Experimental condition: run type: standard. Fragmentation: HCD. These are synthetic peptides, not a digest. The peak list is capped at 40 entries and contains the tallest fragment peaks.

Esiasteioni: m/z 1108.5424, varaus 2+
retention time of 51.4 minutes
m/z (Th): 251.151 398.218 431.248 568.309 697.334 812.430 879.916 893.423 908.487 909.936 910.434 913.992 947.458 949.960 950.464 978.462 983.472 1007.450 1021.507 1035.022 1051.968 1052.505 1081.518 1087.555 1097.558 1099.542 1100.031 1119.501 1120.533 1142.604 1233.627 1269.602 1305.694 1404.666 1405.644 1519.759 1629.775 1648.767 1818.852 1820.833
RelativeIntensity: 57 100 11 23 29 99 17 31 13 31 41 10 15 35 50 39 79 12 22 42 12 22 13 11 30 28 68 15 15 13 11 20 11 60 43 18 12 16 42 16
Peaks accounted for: b2+ 251.151, b3+ 398.218, y4+ 431.248, y5+ 568.309, b6+ 697.334, y7+ 812.430, b16++ 893.423, y17++ 909.936, y17++ M+1 910.434, b8+ 947.458, b17++ 949.960, b17++ M+1 950.464, b18++ 978.462, y18++ 983.472, b19++ 1035.022, y10+ 1097.558, p-H2O++ 1099.542, p-NH3++ 1100.031, b10+ 1119.501, y12+ 1269.602, b13+ 1404.666, y14+ 1519.759, b15+ 1648.767, y17+ 1818.852
ID: LHFPSDHLGDLGDPFHLGLE, probability 99%
Elemental formula: C102H146N26O30
Calculated monoisotopic mass: 2215.0698 Da
Neutral mass: 2215.070 Da
Order not fixed by the main ion series: L1-H2, P4-D6, H7-L8, G9-D10, L11-D13, P14-F15